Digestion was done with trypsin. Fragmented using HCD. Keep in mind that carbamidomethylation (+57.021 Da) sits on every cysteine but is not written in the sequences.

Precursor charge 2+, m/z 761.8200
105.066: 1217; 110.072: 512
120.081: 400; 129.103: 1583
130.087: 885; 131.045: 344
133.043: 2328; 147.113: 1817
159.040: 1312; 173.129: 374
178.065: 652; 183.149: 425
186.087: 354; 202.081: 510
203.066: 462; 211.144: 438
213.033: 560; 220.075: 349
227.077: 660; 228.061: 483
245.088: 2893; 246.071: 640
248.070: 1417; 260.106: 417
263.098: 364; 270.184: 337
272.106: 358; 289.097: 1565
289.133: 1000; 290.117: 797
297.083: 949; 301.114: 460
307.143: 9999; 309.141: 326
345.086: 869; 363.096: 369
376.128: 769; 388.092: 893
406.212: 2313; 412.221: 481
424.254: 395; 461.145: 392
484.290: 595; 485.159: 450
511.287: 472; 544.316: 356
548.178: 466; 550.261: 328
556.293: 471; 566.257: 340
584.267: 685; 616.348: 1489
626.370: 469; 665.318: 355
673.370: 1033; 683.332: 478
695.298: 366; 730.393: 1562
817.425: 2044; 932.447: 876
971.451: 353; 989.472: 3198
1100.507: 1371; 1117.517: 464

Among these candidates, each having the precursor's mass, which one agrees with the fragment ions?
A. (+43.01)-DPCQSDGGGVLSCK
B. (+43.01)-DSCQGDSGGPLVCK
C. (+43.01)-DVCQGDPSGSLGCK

(+43.01)-DSCQGDSGGPLVCK (B). Number of matched b and y ions: 3 for A, 11 for B and 3 for C.

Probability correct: 99%
Fragment assignments: 129.103 -> y1-H2O | 130.087 -> y1-NH3 | 131.045 -> a1 | 133.043 -> imm(C(cam)) | 147.113 -> y1 | 159.040 -> b1 | 183.149 -> PL-CO internal | 186.087 -> QG internal | 202.081 -> SGG internal | 203.066 -> DS internal | 211.144 -> PL internal | 220.075 -> SC-CO internal | 228.061 -> b2-H2O | 246.071 -> b2 | 248.070 -> SC internal | 260.106 -> VC internal | 289.097 -> CQ internal | 289.133 -> y2-H2O | 290.117 -> y2-NH3 | 301.114 -> QGD internal | 307.143 -> y2 | 376.128 -> SCQ internal | 388.092 -> b3-H2O | 406.212 -> y3 | 461.145 -> CQGD internal | 550.261 -> y11-H2O++ | 616.348 -> y5 | 673.370 -> y6 | 730.393 -> y7 | 817.425 -> y8 | 932.447 -> y9 | 989.472 -> y10 | 1100.507 -> y11-NH3